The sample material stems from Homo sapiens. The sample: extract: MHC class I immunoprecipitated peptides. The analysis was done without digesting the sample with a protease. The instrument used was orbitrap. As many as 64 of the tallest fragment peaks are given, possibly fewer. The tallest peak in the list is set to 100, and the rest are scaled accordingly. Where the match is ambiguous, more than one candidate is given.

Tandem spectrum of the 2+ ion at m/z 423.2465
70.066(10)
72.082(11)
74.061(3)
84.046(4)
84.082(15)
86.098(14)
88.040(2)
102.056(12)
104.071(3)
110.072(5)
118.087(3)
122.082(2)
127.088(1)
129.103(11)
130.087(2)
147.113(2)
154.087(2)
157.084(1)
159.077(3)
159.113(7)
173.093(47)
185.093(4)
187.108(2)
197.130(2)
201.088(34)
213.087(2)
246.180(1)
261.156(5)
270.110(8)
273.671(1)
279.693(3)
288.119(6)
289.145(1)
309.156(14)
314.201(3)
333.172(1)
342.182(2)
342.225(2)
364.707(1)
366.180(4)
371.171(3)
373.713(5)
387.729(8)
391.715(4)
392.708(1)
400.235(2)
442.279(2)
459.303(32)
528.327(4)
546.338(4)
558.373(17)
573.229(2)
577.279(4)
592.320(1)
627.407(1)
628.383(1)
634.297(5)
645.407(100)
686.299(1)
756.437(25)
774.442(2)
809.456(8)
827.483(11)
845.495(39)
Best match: AESVGRKV
Conf.: very strong
PTMs: none
Formula: C35H64N12O12
Calculated monoisotopic mass: 844.4767 Da
Precursor error: +2.1 ppm
Backbone bonds with an ion: 6 of 7
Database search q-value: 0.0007
Protein: Nuclear receptor coactivator 5 (NCOA5, Q9HCD5)
Position in protein: 213-220
Observed mass: 844.478 Da
Labelled peaks: {"118.087": "y1", "246.180": "y2", "459.303": "y4", "558.373": "y5", "279.693": "y5++", "645.407": "y6", "774.442": "y7", "387.729": "y7++", "201.088": "b2", "288.119": "b3", "364.707": "b7++", "442.279": "y4-NH3", "628.383": "y6-NH3", "314.201": "y6-H2O++", "756.437": "y7-H2O", "270.110": "b3-H2O", "173.093": "a2", "159.113": "internal SV-CO", "187.108": "internal SV", "342.225": "internal GRK", "72.082": "V immonium", "84.046": "E-H2O immonium", "84.082": "K-NH3 immonium", "102.056": "E immonium"}